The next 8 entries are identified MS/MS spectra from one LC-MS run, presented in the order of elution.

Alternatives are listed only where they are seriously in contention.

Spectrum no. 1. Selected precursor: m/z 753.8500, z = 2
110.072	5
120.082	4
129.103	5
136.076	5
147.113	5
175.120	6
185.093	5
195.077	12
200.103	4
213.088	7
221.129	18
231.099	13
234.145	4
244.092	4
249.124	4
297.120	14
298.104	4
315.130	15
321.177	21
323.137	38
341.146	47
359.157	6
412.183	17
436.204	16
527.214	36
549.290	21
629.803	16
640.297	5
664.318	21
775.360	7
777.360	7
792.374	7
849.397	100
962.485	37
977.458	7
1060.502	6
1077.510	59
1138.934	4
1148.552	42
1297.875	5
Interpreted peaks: 849.397 = y_8, 1077.510 = y_10, 341.146 = b_3-H2O, 1148.552 = y_11, 962.485 = y_9, 527.214 = b_5-H2O, 321.177 = y_3, 549.290 = y_5, 664.318 = y_6, 412.183 = b_4-H2O, 629.803 = y_12-H2O^2+, 436.204 = y_4, 315.130 = int(QAD), 231.099 = b_2, 792.374 = y_7, 213.088 = b_2-H2O, 359.157 = b_3, 640.297 = b_6-H2O, 129.103 = y_1-H2O, 147.113 = y_1, 234.145 = y_2, 200.103 = int(QA), 244.092 = int(QD)
Proposed peptide: ETQADLGQDLDSSK [very strong, 99%]
PTMs: none | Error: +0.6 ppm | Taxon: Homo sapiens

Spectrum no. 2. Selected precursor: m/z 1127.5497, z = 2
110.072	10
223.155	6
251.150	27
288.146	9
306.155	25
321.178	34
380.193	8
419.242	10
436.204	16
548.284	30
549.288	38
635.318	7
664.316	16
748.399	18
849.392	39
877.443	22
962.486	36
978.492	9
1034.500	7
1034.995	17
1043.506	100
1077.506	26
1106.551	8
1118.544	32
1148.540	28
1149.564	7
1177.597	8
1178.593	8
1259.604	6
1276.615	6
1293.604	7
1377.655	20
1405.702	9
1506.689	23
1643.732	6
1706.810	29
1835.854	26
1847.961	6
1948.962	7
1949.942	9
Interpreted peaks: 1043.506 = y_19^2+, 849.392 = y_8, 549.288 = y_5, 962.486 = y_9, 321.178 = y_3, 1118.544 = p-H2O^2+, 548.284 = b_5, 1706.810 = y_16, 1148.540 = y_11, 251.150 = int(HL), 1077.506 = y_10, 1835.854 = y_17, 306.155 = b_3, 1506.689 = y_14, 877.443 = b_8, 1377.655 = y_13, 748.399 = b_7, 1034.995 = y_19-NH3^2+, 664.316 = y_6, 436.204 = y_4, 110.072 = imm(H), 419.242 = b_4, 1405.702 = b_13, 288.146 = b_3-H2O, 978.492 = b_9, 380.193 = int(HLE), 1178.593 = b_11 iso1, 1106.551 = b_10, 1177.597 = b_11, 1034.500 = y_19-H2O^2+, 1948.962 = y_18, 635.318 = b_6, 223.155 = int(HL-CO), 1276.615 = y_12
Proposed peptide: APHLESLETQADLGQDLDSSK [very strong, 99%]
PTMs: none | Error: +3.9 ppm | Taxon: Homo sapiens

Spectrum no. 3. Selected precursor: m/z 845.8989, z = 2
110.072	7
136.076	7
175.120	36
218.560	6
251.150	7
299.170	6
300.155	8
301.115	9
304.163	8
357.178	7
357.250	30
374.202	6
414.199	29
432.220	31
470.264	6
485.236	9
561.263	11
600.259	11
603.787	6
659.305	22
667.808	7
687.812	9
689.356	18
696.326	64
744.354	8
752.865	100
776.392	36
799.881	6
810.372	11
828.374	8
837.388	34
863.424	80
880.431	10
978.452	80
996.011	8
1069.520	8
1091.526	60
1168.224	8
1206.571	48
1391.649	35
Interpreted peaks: 752.865 = y_13^2+, 863.424 = y_7, 978.452 = y_8, 696.326 = y_12^2+, 1091.526 = y_9, 1206.571 = y_10, 175.120 = y_1, 776.392 = y_6, 1391.649 = y_12, 837.388 = p-NH3^2+, 432.220 = y_3, 414.199 = int(DLGQ), 659.305 = y_11-NH3^2+, 689.356 = y_5, 810.372 = y_14^2+, 561.263 = y_4, 600.259 = b_6, 301.115 = int(GQD), 485.236 = b_5, 687.812 = y_12-NH3^2+, 300.155 = b_3, 828.374 = b_8, 744.354 = y_13-NH3^2+, 304.163 = y_2, 667.808 = y_11^2+, 357.178 = b_4, 603.787 = y_10^2+, 299.170 = int(LGQ)
Proposed peptide: ADLGQDLDSSKEQER [very strong, 99%]
PTMs: none | Error: +1.6 ppm | Taxon: Homo sapiens

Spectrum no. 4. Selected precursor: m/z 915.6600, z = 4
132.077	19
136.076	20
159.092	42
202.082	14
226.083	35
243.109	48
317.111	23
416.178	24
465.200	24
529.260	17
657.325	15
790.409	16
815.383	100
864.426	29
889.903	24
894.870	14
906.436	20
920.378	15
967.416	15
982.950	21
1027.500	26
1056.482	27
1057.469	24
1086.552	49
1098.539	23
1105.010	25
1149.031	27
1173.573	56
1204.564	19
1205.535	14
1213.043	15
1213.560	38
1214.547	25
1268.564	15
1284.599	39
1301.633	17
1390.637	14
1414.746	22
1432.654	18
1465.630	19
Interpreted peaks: 243.109 = b_2, 159.092 = imm(W), 226.083 = b_2-NH3, 1149.031 = y_18^2+, 1056.482 = y_16^2+, 889.903 = y_14^2+, 982.950 = y_15^2+, 136.076 = imm(Y), 1465.630 = y_11, 1213.043 = y_19^2+, 920.378 = b_8, 1268.564 = y_20-NH3^2+, 967.416 = y_7
Proposed peptide: NQSQGYNQWQQGQFWGQKPWSQHYHQGYY as its M+1 isotope [strong, 85%]; else something else [very weak, 15%]
PTMs: none | Taxon: Homo sapiens

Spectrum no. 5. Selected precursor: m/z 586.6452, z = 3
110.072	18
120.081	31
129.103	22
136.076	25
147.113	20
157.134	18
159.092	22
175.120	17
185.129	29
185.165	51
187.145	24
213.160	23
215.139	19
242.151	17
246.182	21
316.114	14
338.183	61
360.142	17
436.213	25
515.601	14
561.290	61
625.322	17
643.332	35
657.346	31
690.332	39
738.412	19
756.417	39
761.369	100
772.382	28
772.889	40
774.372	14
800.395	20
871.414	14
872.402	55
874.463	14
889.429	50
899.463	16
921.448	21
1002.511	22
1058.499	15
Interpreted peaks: 761.369 = y_7, 561.290 = y_5, 872.402 = y_8-NH3, 185.165 = int(VI-CO), 889.429 = y_8, 756.417 = b_7, 690.332 = y_6, 657.346 = b_6, 185.129 = b_2, 436.213 = y_8-H2O^2+, 187.145 = int(LT-CO), 213.160 = int(VI), 129.103 = y_1-H2O, 1002.511 = y_9, 246.182 = y_2, 147.113 = y_1, 738.412 = b_7-H2O, 215.139 = int(LT), 157.134 = a_2, 242.151 = int(IQ), 360.142 = int(TEE), 316.114 = int(EGE), 871.414 = y_8-H2O
Proposed peptide: LALTEEVIQAEGEEVK [very strong, 99%]
PTMs: none | Error: +2.4 ppm | Taxon: Homo sapiens

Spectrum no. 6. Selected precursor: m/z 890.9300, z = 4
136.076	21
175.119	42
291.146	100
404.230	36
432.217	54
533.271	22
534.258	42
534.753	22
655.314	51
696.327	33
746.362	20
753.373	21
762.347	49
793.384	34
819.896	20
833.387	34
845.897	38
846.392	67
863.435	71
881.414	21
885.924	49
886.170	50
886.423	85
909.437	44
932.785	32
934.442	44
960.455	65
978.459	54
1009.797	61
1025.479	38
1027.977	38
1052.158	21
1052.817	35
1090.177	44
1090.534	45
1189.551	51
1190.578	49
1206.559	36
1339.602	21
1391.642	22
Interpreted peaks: 886.423 = p-H2O^4+, 863.435 = y_7, 846.392 = y_7-NH3, 960.455 = y_17^2+, 432.217 = y_3, 978.459 = y_8, 1189.551 = y_21^2+, 175.119 = y_1, 845.897 = y_15^2+, 1206.559 = y_10, 793.384 = y_21^3+, 696.327 = y_12^2+, 932.785 = y_25^3+, 1391.642 = y_12, 1052.158 = y_28^3+
Proposed peptide: (carb)-LHLENDAPHLESLETQADLGQDLDSSKEQER [strong, 90%]
PTMs: carbamylation on the N-terminus | Error: +6.9 ppm | Taxon: Homo sapiens

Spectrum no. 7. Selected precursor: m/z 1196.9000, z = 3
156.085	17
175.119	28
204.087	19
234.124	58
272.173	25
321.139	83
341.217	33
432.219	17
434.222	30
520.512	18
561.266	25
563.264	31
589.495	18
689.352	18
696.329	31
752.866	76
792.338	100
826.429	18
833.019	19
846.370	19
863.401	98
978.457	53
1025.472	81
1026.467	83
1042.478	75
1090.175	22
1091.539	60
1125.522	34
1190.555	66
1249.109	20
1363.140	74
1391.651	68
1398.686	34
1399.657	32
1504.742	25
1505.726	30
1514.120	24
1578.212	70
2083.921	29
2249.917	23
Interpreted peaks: 752.866 = y_13^2+, 1363.140 = y_24^2+, 1391.651 = y_12, 1091.539 = y_9, 978.457 = y_8, 1398.686 = y_25^2+, 696.329 = y_12^2+, 1505.726 = b_28-H2O^2+, 175.119 = y_1, 1504.742 = y_13, 561.266 = y_4, 689.352 = y_5, 432.219 = y_3
Proposed peptide: ALHLENDAPHLESLETQADLGQDLDSSKEQER [strong, 90%]
PTMs: none | Error: -5.4 ppm | Taxon: Homo sapiens

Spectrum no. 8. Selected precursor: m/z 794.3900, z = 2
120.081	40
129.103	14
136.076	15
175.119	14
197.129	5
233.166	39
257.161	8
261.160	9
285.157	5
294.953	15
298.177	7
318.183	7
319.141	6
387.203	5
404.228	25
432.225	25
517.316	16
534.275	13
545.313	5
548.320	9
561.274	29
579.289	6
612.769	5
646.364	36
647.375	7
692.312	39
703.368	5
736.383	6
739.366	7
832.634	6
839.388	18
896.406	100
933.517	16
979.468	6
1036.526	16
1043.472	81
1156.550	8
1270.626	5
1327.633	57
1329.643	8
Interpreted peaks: 896.406 = y_8, 1043.472 = y_9, 1327.633 = y_13, 120.081 = imm(F), 692.312 = y_6, 233.166 = a_2, 561.274 = y_5, 404.228 = a_5, 432.225 = b_5, 839.388 = y_7, 517.316 = a_6, 175.119 = y_1, 261.160 = b_2, 1156.550 = y_10, 318.183 = b_3, 319.141 = int(FGGG), 285.157 = int(GGGL), 545.313 = b_6
Proposed peptide: IFGGGLFGFMGNQSR [very strong, 99%]
PTMs: none | Error: -0.6 ppm | Taxon: Homo sapiens

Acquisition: Species: Homo sapiens. Fragmentation type: HCD.